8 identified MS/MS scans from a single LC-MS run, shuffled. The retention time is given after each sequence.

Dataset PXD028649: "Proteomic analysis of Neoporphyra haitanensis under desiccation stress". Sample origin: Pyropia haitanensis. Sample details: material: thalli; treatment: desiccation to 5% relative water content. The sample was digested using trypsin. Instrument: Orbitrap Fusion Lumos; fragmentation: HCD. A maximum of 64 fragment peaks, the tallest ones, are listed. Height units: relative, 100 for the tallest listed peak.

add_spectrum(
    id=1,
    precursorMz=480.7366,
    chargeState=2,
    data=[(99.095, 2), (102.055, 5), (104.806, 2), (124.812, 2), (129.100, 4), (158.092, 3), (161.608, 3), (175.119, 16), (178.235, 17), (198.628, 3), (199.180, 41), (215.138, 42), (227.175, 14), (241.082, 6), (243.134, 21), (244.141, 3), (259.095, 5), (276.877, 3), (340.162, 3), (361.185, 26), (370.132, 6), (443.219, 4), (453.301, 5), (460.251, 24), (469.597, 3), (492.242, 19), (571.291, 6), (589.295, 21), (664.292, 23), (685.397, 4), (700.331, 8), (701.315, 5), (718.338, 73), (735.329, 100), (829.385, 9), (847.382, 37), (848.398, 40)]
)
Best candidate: LEEEVGER, probability 99%
Ion assignments: 175.119 = y1 | 361.185 = y3 | 460.251 = y4 | 589.295 = y5 | 718.338 = y6 | 847.382 = y7 | 243.134 = b2 | 158.092 = y1-NH3 | 571.291 = y5-H2O | 700.331 = y6-H2O | 701.315 = y6-NH3 | 215.138 = a2 | 241.082 = EE-H2O internal | 259.095 = EE internal | 102.055 = immonium E
Elution time: 9.7 minutes

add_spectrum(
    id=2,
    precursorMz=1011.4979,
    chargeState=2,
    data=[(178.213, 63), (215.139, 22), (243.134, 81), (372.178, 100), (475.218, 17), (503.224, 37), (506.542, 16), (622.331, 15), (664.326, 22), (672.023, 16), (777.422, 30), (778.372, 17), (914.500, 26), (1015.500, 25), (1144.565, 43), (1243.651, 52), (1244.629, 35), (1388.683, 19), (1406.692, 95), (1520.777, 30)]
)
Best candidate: LEEMIYVETHLNNTSTK, probability 99%
Ion assignments: 664.326 = y6 | 777.422 = y7 | 1015.500 = y9 | 1144.565 = y10 | 1243.651 = y11 | 1406.692 = y12 | 243.134 = b2 | 372.178 = b3 | 503.224 = b4 | 1388.683 = y12-H2O | 215.139 = a2
Elution time: 38.0 minutes

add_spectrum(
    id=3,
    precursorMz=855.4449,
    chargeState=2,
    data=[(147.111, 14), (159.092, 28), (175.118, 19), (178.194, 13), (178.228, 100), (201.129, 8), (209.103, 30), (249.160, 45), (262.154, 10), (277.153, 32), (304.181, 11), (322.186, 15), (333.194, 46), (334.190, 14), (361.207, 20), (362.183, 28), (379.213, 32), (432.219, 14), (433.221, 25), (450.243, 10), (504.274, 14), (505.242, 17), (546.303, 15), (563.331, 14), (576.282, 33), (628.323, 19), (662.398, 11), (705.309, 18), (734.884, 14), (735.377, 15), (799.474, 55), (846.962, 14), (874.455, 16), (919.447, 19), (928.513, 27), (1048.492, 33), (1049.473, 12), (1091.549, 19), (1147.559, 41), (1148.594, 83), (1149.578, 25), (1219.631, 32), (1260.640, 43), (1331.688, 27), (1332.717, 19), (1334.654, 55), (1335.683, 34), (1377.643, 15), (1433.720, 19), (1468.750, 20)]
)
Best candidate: QLHALVETIEAGDWK, probability 99%
Ion assignments: 147.111 = y1 | 333.194 = y2 | 505.242 = y4 | 576.282 = y5 | 705.309 = y6 | 919.447 = y8 | 1048.492 = y9 | 1147.559 = y10 | 1260.640 = y11 | 1331.688 = y12 | 1468.750 = y13 | 734.884 = y13 2+ | 379.213 = b3 | 450.243 = b4 | 563.331 = b5 | 662.398 = b6 | 362.183 = b3-NH3 | 433.221 = b4-NH3 | 546.303 = b5-NH3 | 322.186 = LHA internal | 159.092 = immonium W
Elution time: 45.8 minutes

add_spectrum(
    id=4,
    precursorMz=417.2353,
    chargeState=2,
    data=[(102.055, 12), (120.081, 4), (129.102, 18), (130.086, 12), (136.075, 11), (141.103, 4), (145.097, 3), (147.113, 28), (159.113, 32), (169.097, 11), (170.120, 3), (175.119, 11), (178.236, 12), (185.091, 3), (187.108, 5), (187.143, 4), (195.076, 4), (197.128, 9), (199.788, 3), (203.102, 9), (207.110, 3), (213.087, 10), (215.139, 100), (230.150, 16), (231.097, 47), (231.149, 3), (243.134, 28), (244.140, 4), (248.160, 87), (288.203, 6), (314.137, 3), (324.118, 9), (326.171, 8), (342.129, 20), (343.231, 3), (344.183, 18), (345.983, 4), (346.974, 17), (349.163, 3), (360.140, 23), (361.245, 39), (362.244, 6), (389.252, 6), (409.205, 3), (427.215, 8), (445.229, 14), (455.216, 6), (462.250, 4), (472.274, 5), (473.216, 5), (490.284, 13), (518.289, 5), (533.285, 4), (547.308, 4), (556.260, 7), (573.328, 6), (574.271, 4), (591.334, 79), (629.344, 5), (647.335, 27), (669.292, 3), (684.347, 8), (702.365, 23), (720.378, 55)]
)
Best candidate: LETEITK, probability 99%
Ion assignments: 147.113 = y1 | 248.160 = y2 | 361.245 = y3 | 490.284 = y4 | 591.334 = y5 | 720.378 = y6 | 243.134 = b2 | 344.183 = b3 | 129.102 = y1-H2O | 130.086 = y1-NH3 | 230.150 = y2-H2O | 343.231 = y3-H2O | 472.274 = y4-H2O | 573.328 = y5-H2O | 702.365 = y6-H2O | 326.171 = b3-H2O | 455.216 = b4-H2O | 215.139 = a2 | 203.102 = ET-CO internal | 213.087 = ET-H2O internal | 231.097 = ET internal | 342.129 = ETE-H2O internal | 360.140 = ETE internal | 445.229 = TEIT internal | 102.055 = immonium E
Elution time: 11.5 minutes

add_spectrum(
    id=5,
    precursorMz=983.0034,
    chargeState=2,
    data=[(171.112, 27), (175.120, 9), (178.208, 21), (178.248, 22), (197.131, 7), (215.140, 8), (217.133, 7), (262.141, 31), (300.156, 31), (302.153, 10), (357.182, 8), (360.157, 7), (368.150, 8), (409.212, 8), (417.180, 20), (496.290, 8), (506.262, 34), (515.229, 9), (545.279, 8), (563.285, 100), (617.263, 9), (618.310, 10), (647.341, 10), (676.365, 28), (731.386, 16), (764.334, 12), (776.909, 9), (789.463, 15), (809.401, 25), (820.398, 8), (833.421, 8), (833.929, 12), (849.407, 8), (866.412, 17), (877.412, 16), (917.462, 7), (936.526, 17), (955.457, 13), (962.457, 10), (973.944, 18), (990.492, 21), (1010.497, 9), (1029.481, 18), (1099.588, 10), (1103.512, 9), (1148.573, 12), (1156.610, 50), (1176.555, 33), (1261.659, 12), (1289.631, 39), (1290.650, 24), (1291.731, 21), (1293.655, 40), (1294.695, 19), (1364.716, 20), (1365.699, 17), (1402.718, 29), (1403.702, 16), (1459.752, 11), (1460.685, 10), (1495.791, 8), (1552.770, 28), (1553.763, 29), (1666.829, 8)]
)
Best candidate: GLEIGMAHGYFLIGPFDK, probability 99%
Ion assignments: 262.141 = y2 | 409.212 = y3 | 506.262 = y4 | 563.285 = y5 | 676.365 = y6 | 789.463 = y7 | 936.526 = y8 | 1099.588 = y9 | 1156.610 = y10 | 1293.655 = y11 | 647.341 = y11 2+ | 1364.716 = y12 | 1552.770 = y14 | 833.421 = y15 2+ | 171.112 = b2 | 300.156 = b3 | 809.401 = b8 | 866.412 = b9 | 1029.481 = b10 | 1176.555 = b11 | 1289.631 = b12 | 1402.718 = b13 | 1459.752 = b14 | 545.279 = y5-H2O | 302.153 = IGM internal | 360.157 = PFD internal | 417.180 = GPFD internal | 833.929 = y15 2+ isotope | 1553.763 = y14 isotope
Elution time: 56.6 minutes

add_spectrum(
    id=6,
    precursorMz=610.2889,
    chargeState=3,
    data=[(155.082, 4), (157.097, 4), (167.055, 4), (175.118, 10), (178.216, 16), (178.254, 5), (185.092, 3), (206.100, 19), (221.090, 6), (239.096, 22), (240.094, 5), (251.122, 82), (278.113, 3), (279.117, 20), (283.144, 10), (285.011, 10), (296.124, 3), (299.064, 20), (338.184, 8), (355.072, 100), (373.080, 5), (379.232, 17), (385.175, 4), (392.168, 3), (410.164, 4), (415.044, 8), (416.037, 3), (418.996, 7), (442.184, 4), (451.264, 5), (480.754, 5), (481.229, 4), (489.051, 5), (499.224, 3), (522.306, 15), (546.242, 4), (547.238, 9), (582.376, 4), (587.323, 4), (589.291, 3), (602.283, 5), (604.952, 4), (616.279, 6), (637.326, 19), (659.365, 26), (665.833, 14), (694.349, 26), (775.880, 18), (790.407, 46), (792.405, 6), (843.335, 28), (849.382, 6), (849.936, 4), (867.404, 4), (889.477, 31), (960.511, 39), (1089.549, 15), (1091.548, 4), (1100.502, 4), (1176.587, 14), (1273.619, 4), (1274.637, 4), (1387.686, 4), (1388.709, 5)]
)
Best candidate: MFYGGPSEAVMHAIYR, probability 99%
Ion assignments: 175.118 = y1 | 338.184 = y2 | 451.264 = y3 | 522.306 = y4 | 659.365 = y5 | 790.407 = y6 | 889.477 = y7 | 960.511 = y8 | 480.754 = y8 2+ | 1089.549 = y9 | 1176.587 = y10 | 1273.619 = y11 | 637.326 = y11 2+ | 665.833 = y12 2+ | 1387.686 = y13 | 694.349 = y13 2+ | 775.880 = y14 2+ | 279.117 = b2 | 442.184 = b3 | 251.122 = a2 | 155.082 = GP internal | 157.097 = PS-CO internal | 185.092 = PS internal | 278.113 = YGG internal | 385.175 = PSEA internal
Elution time: 47.3 minutes

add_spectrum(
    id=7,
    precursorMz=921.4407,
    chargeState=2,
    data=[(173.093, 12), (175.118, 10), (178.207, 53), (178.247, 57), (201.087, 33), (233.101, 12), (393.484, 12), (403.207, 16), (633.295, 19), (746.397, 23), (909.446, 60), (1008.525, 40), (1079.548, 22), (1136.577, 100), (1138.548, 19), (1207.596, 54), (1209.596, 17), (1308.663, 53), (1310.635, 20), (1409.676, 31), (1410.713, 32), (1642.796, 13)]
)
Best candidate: AEMTTTAGAVYLTENGGR, probability 99%
Ion assignments: 175.118 = y1 | 403.207 = y4 | 633.295 = y6 | 909.446 = y8 | 1008.525 = y9 | 1079.548 = y10 | 1136.577 = y11 | 1207.596 = y12 | 1308.663 = y13 | 1409.676 = y14 | 201.087 = b2 | 1209.596 = b12 | 1310.635 = b13 | 173.093 = a2
Elution time: 31.6 minutes

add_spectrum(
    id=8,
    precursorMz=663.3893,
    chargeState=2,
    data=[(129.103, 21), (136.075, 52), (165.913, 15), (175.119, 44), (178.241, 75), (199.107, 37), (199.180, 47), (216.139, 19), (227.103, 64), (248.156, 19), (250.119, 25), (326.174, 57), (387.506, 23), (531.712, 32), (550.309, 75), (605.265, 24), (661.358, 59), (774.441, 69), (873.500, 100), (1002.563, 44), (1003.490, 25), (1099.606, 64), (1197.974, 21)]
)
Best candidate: LIPEVIGNEITK, probability 99%
Ion assignments: 248.156 = y2 | 661.358 = y6 | 774.441 = y7 | 873.500 = y8 | 1002.563 = y9 | 1099.606 = y10 | 550.309 = y10 2+ | 129.103 = y1-H2O | 199.180 = a2 | 227.103 = PE internal | 326.174 = PEV internal
Elution time: 42.1 minutes